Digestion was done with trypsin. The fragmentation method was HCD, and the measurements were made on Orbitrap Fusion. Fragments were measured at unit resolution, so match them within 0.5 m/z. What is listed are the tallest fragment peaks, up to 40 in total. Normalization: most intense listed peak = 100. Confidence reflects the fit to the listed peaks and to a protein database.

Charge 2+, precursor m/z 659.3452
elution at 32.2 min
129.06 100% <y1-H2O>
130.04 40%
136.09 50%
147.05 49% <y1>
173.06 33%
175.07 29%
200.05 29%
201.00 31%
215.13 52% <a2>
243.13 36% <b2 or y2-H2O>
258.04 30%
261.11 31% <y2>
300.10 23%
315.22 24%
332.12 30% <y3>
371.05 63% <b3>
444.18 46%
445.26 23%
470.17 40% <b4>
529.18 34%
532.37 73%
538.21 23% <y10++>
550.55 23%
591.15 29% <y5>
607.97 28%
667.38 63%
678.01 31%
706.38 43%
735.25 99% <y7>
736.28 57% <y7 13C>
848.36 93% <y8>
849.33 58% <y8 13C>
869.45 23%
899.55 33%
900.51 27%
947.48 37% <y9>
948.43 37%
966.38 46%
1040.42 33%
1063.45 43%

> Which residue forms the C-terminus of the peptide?
That is lysine (K).

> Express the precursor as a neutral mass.
1316.676 Da; that is (m/z − 1.00728) times 2.

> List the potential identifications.
  LEQVLGSMQANK	very high